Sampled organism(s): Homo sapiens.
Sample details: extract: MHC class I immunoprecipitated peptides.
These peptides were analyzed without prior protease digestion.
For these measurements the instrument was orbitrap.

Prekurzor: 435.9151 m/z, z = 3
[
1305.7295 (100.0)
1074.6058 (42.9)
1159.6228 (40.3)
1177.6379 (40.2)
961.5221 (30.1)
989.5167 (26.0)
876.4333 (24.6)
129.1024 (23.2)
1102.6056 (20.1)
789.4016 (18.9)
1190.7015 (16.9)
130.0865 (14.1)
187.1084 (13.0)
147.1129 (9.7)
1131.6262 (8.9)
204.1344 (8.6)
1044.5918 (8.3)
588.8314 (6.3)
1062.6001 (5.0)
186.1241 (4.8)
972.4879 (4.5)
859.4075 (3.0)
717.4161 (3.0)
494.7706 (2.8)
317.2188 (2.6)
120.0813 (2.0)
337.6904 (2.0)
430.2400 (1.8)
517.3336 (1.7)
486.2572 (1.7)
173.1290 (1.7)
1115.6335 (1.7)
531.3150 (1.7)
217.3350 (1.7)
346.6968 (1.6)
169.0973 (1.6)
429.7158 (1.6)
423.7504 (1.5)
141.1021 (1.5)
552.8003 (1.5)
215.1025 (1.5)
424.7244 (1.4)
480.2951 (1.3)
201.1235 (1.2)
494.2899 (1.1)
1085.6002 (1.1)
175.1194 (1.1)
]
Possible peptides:
1. DVFRRDSIIGK (99%)
Mods: none; Elemental formula: C57H96N18O17; Calculated monoisotopic mass: 1304.7201 Da; Precursor error: +2.6 ppm; Share of listed intensity explained: 84%; Cleavages seen: 8 of 10; Protein match: Ras GTPase-activating protein 3 (RASA3, Q14644); Protein positions: 84-94; Taxon: Homo sapiens; Residues the ladder does not order: F3-R5
Fragment matches: 120.0813 -> F immonium, 129.1024 -> y1-H2O, 130.0865 -> y1-NH3, 147.1129 -> y1, 173.1290 -> internal SI-CO, 186.1241 -> y2-H2O, 187.1084 -> a2, 201.1235 -> internal SI, 204.1344 -> y2, 215.1025 -> b2, 317.2188 -> y3, 337.6904 -> b5++, 429.7158 -> b7-H2O++, 430.2400 -> prec-NH3+++, 486.2572 -> b8-H2O++, 517.3336 -> y5, 789.4016 -> b6, 859.4075 -> b7-NH3, 876.4333 -> b7, 961.5221 -> a8, 972.4879 -> b8-NH3, 989.5167 -> b8, 1074.6058 -> y9-NH3, 1102.6056 -> b9, 1131.6262 -> a10, 1159.6228 -> b10, 1190.7015 -> y10, 1305.7295 -> prec